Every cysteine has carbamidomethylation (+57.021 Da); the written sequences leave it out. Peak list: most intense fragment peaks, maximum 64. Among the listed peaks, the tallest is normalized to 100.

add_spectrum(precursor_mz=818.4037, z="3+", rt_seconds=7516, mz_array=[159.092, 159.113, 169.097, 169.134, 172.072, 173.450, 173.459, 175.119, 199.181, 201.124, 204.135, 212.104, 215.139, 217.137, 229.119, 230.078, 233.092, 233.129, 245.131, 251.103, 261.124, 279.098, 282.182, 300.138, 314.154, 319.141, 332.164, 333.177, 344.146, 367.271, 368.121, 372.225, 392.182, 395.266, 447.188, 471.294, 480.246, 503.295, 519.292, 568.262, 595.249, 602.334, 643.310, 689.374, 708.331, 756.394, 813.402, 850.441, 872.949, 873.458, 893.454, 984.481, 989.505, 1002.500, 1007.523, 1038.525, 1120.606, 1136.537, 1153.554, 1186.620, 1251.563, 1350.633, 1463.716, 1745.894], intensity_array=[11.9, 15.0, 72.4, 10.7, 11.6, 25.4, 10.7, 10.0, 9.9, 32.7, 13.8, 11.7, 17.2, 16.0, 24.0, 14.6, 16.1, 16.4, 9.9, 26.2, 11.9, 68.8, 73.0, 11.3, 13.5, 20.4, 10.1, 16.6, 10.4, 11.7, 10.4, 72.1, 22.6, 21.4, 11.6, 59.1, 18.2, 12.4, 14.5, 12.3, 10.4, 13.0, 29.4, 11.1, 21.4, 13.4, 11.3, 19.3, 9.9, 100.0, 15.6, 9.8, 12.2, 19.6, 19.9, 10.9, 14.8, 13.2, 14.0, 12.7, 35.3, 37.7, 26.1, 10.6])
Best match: YDIMSVPAIIVDDQHIYFGEK (almost certain, 99%)
Modifications: none; Precursor error: -3.7 ppm; Intensity explained: 33%; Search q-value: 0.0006; Protein match: Putative alkyl hydroperoxide reductase F subunit (trxB, D5RDF1); Position in protein: 514-534; Organism: Fusobacterium nucleatum
Peak assignments:
a2: 251.103
b2: 279.098
internal-PAI: 282.182
internal-IMS-H2O: 314.154
internal-IMS: 332.164
y3: 333.177
b3: 392.182
internal-PAII: 395.266
y4: 480.246
y5: 643.310
y6: 756.394
y15++: 872.949
y7: 893.454
y9: 1136.537
y10: 1251.563
y11: 1350.633
y12: 1463.716

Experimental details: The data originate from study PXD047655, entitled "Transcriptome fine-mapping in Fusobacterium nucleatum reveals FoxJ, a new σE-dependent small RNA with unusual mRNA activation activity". organism=Fusobacterium nucleatum subsp. nucleatum ATCC 23726. Sample conditions: strain: ATCC 23726; material: cells; genome: NZ_CP028109.1. Protease: trypsin. Peptides were fragmented with HCD and the spectra were recorded on Orbitrap Fusion.